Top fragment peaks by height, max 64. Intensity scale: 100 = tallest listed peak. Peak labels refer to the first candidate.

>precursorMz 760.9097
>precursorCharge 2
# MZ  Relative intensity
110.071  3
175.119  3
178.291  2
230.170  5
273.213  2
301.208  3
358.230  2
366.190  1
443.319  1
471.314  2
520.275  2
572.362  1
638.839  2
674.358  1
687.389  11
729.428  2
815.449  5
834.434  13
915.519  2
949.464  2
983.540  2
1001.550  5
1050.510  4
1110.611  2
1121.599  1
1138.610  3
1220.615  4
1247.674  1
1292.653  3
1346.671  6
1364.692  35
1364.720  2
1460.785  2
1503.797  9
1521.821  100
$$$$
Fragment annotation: 110.071 -> imm H, 175.119 -> y1, 230.170 -> intact tag, 273.213 -> a1, 301.208 -> b1, 358.230 -> b2, 366.190 -> y3-NH3, 443.319 -> a3, 471.314 -> b3, 520.275 -> y4, 572.362 -> b4, 687.389 -> b5, 815.449 -> b6, 834.434 -> y7, 949.464 -> y8, 983.540 -> b8-H2O, 1001.550 -> b8, 1050.510 -> y9, 1110.611 -> a9, 1138.610 -> b9, 1220.615 -> y11
Peptide: [+229.1629]-AGLTDQVSHHAR
Est. probability: 99%
Modified residues: a TMT 6/10/11-plex tag on the N-terminus
Formula: C61[13C]4H106N21[15N]O20
Monoisotopic mass: 1519.8058 Da
Precursor mass error: -0.6 ppm
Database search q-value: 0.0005
From protein: Atlastin-2 (Atl2, Q6PA06)
Protein positions: 568-579
Measured neutral mass: 1519.805 Da
Residues the ladder does not order: V7-S8, H10-A11

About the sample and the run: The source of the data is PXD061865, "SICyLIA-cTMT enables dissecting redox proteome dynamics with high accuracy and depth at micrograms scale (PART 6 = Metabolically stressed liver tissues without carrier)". The analysed material came from Mus musculus. Liver lysed in SDS buffer with light IAA; reversible oxidations reduced with DTT and alkylated with heavy IAA; TCA precipitation, Lys-C/trypsin digestion, TMT labelling, high-pH reverse-phase fractionation, nano-LC-MS/MS on Orbitrap Fusion Lumos; MaxQuant. The sample: strain: C57BL/6J background; material: liver; tmt channels: wild type and ob/ob mouse livers. The enzyme used for digestion was trypsin. The mass spectrometer was Orbitrap Fusion Lumos. Fragments with a clear isotope pattern were recalculated as singly charged ions.